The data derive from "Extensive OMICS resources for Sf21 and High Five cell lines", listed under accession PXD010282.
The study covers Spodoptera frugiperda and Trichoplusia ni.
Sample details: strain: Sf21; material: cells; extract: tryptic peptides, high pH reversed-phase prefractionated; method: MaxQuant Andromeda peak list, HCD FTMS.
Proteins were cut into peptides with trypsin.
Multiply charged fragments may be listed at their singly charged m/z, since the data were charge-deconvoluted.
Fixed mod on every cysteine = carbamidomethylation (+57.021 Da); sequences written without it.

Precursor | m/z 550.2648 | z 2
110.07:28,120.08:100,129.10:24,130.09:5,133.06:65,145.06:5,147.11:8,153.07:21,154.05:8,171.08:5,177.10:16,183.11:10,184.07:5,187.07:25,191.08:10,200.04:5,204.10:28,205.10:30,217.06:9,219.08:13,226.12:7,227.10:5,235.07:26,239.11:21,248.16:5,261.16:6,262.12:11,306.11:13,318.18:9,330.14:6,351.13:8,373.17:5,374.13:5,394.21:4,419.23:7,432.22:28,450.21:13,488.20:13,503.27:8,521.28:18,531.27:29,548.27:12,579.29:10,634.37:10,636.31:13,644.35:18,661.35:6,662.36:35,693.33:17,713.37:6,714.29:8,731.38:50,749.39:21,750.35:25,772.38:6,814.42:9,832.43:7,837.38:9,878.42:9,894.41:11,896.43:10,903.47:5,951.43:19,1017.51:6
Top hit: HTGPGVLSM(ox)AN
P(correct): 0.99
Other candidates: nothing close
Mods: oxidation on M9; Molecular formula: C45H74N14O16S; Precursor error: +2.0 ppm; Share of listed intensity explained: 40%; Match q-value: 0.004; Observed mass: 1098.515 Da; Specificity: one end was not made by the enzyme; Order not fixed by the main ion series: H1-T2, G3-G5, V6-L7
Ion assignments: 110.07 (Imm-H) | 133.06 (y1) | 187.07 (y2-NH3) | 204.10 (y2) | 239.11 (b2) | 306.11 (SM(ox)A internal) | 351.13 (y3) | 450.21 (b5) | 531.27 (b6-H2O) | 634.37 (a7) | 644.35 (b7-H2O) | 662.36 (b7) | 731.38 (b8-H2O) | 749.39 (b8) | 832.43 (b9-CH4SO) | 878.42 (b9-H2O) | 896.43 (b9) | 903.47 (b10-CH4SO)